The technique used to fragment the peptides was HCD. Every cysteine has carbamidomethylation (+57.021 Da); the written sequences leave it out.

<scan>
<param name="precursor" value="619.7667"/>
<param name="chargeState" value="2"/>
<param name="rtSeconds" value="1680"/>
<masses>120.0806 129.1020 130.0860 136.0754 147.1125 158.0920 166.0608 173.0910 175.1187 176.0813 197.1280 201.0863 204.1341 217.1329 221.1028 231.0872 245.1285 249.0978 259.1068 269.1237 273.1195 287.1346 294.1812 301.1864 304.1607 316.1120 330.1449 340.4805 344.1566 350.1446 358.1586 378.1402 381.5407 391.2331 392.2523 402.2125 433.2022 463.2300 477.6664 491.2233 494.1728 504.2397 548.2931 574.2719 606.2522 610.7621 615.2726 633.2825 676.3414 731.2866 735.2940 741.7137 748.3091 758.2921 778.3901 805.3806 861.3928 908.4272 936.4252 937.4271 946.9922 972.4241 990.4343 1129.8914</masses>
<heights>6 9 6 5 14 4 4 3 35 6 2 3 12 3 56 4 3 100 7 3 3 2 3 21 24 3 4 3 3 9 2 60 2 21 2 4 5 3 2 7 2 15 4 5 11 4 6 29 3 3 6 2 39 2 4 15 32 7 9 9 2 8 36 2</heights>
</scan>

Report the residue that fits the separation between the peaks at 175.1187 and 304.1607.
A residue mass of 129.0426, that of glutamate (E), matches the observed gap of 129.0420.

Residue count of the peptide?
Residue count: 10.

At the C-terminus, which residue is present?
Arginine, written R.

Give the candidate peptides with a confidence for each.
(pyro)-QHELDEAEER (99%)

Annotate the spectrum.
- b2, 249.10
- b3, 378.14
- a2, 221.10
- y6, 748.31
- y8, 990.43
- y1, 175.12
- y7, 861.39
- y5, 633.28
- y2, 304.16
- y4, 504.24
- b5, 606.25
- a3, 350.14
- y8-H2O, 972.42
- b4, 491.22
- y5-H2O, 615.27
- b6, 735.29
- y3, 433.20
- y1-NH3, 158.09
- prec-H2O²⁺, 610.76
- b2-H2O, 231.09
- int(DEA), 316.11
- int(EA-CO), 173.09
- int(EA), 201.09
- a4, 463.23
- y6-NH3, 731.29
- y2-NH3, 287.13
- int(ELD), 358.16

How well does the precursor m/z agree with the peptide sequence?
The calculated m/z equals 619.7678; accordingly, the error equals -1.8 ppm.

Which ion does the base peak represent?
Peak at m/z 249.0978, assigned b2: the first 2 residues (QH), charge 1+.

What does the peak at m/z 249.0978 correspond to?
At m/z 249.0978 the ion is b2, which denotes the first 2 residues (QH), charge 1+.